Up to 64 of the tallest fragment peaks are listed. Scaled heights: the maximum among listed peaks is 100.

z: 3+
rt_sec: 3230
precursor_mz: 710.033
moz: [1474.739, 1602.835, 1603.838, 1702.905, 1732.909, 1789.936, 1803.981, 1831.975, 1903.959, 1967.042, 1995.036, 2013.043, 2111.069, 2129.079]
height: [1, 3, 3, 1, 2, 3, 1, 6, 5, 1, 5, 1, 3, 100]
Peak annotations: 1474.74 is y12, 1602.84 is y13, 1903.96 is y16, 1732.91 is b15, 1831.98 is b16, 1995.04 is b17, 1803.98 is a16, 1967.04 is a17, 1603.84 is y13 iso1
Interpretation: [Gln->pyro-Glu]-QIDSVKVWPRRPTGEVYD
Probability correct: 90%
PTMs: cyclisation to pyroglutamate on the N-terminus
Chemical formula: C96H146N26O29
Share of listed intensity explained: 20%
Observed mass: 2127.077 Da
Order taken from the database: Q1-I2, D3-V5, V7-E15

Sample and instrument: The material is from Bos taurus. Peptides analyzed as is, no protease digest.